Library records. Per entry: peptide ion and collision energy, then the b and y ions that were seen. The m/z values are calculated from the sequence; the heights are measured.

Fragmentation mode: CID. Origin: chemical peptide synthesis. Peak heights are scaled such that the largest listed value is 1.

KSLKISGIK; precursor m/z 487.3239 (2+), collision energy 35
(845.55,1.000)[y8] (423.28,0.480)[y8^2+] (827.53,0.420)[b8] (758.51,0.330)[y7] (404.25,0.210)[y4]
(517.33,0.210)[y5] (645.43,0.210)[y6] (457.31,0.140)[b4] (414.27,0.120)[b8^2+] (147.11,0.110)[y1]
(657.43,0.080)[b6] (570.40,0.060)[b5] (317.22,0.050)[y3] (329.22,0.050)[b3] (379.76,0.040)[y7^2+]
(216.13,0.030)[b2] (357.73,0.030)[b7^2+] (714.45,0.030)[b7] (259.17,0.010)[y5^2+] (260.20,0.010)[y2]
(285.70,0.010)[b5^2+]

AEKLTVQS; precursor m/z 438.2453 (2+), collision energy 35
(385.72,1.000)[b7^2+] (642.38,0.250)[b6] (675.40,0.230)[y6] (770.44,0.160)[b7] (201.09,0.130)[b2]
(234.11,0.130)[y2] (543.31,0.120)[b5] (333.18,0.090)[y3] (329.18,0.080)[b3] (547.31,0.080)[y5]
(338.21,0.030)[y6^2+] (402.73,0.030)[y7^2+] (442.27,0.020)[b4] (321.69,0.010)[b6^2+]

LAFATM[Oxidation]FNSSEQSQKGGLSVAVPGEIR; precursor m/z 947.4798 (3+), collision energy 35
(571.32,1.000)[y5] (741.43,0.710)[y7] (1135.56,0.690)[b22^2+] (1086.49,0.470)[b10] (927.53,0.450)[y9]
(670.39,0.330)[y6] (1095.56,0.320)[y21^2+] (840.49,0.300)[y8] (1022.03,0.300)[y20^2+] (1219.60,0.270)[y23^2+]
(921.49,0.220)[y18^2+] (1050.51,0.210)[b20^2+] (1184.09,0.170)[b23^2+] (912.43,0.160)[b8] (1000.97,0.150)[b19^2+]
(1154.65,0.150)[y12] (749.42,0.140)[y15^2+] (641.88,0.110)[y13^2+] (813.45,0.110)[y16^2+] (843.89,0.110)[b15^2+]
(1169.08,0.110)[y22^2+] (957.46,0.100)[b18^2+] (1333.66,0.080)[b26^2+] (1343.59,0.080)[b12] (651.32,0.070)[b6]
(798.39,0.070)[b7] (877.97,0.070)[y17^2+] (999.46,0.070)[b9] (1040.61,0.070)[y10] (1328.66,0.070)[y25^2+]
(705.91,0.060)[y14^2+] (1215.54,0.060)[b11] (1558.68,0.060)[b14] (872.40,0.050)[b16^2+] (1097.63,0.050)[y11]
(1282.75,0.050)[y13] (474.27,0.040)[y4] (900.91,0.040)[b17^2+] (1255.12,0.040)[y24^2+] (288.20,0.030)[y2]
(504.28,0.030)[b5] (332.20,0.020)[b3] (403.23,0.020)[b4] (417.25,0.020)[y3] (420.75,0.020)[y8^2+]
(464.27,0.020)[y9^2+] (520.81,0.020)[y10^2+] (549.32,0.020)[y11^2+] (577.83,0.020)[y12^2+] (1430.63,0.020)[b13]
(1410.81,0.010)[y14]

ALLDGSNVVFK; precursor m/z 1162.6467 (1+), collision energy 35
(750.41,1.000)[y7] (770.40,0.410)[b8] (869.47,0.290)[b9] (865.44,0.160)[y8] (978.53,0.160)[y9]
(1016.54,0.160)[b10] (606.36,0.100)[y5] (492.32,0.090)[y4] (393.25,0.080)[y3] (671.34,0.070)[b7]
(693.39,0.060)[y6] (470.26,0.040)[b5] (413.24,0.030)[b4] (1091.61,0.030)[y10] (557.29,0.020)[b6]

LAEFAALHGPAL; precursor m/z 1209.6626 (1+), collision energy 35
(853.46,1.000)[b8] (910.48,0.860)[b9] (1078.57,0.380)[b11] (494.27,0.270)[y5] (896.50,0.130)[y9]
(716.40,0.120)[b7] (603.31,0.100)[b6] (607.36,0.080)[y6] (1025.54,0.070)[y10] (678.39,0.060)[y7]
(749.43,0.050)[y8] (1096.58,0.050)[y11] (1007.53,0.040)[b10] (532.28,0.020)[b5] (357.21,0.010)[y4]

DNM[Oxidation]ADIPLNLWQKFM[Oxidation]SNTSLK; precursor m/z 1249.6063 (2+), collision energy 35
(968.95,1.000)[b16^2+] (1192.09,0.773)[y20^2+] (1822.95,0.636)[y15] (911.98,0.455)[y15^2+] (1199.61,0.227)[y10]
(943.46,0.182)[y8] (1061.55,0.182)[y18^2+] (1071.55,0.182)[y9] (1385.69,0.182)[y11] (649.35,0.136)[y6]
(676.26,0.136)[b6] (1176.55,0.136)[b20^2+] (1612.82,0.136)[y13] (563.18,0.091)[b5] (796.39,0.091)[y7]
(1025.97,0.091)[b17^2+] (1113.52,0.091)[b10] (1120.01,0.091)[b19^2+] (1135.07,0.091)[y19^2+] (1498.77,0.091)[y12]
(448.28,0.045)[y4] (1702.83,0.045)[b14] (1936.89,0.045)[b16]

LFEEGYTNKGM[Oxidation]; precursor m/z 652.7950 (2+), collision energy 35
(566.26,1.000)[y5] (786.35,0.800)[y7] (1044.43,0.560)[y9] (915.39,0.540)[y8] (729.32,0.410)[y6]
(465.21,0.380)[y4] (261.16,0.360)[b2] (739.33,0.340)[b6] (519.24,0.320)[b4] (1139.54,0.300)[b10]
(522.72,0.220)[y9^2+] (1082.52,0.200)[b9] (596.25,0.190)[y10^2+] (570.27,0.180)[b10^2+] (390.20,0.160)[b3]
(351.17,0.140)[y3] (576.27,0.130)[b5] (223.07,0.110)[y2] (458.20,0.110)[y8^2+] (840.38,0.100)[b7]
(954.42,0.050)[b8] (1191.50,0.020)[y10]

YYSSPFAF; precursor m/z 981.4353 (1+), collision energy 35
(481.24,1.000)[y4] (816.36,0.690)[b7] (655.31,0.190)[y6] (568.28,0.150)[y5] (745.32,0.130)[b6]
(327.13,0.030)[b2] (598.25,0.030)[b5] (384.19,0.010)[y3] (414.17,0.010)[b3]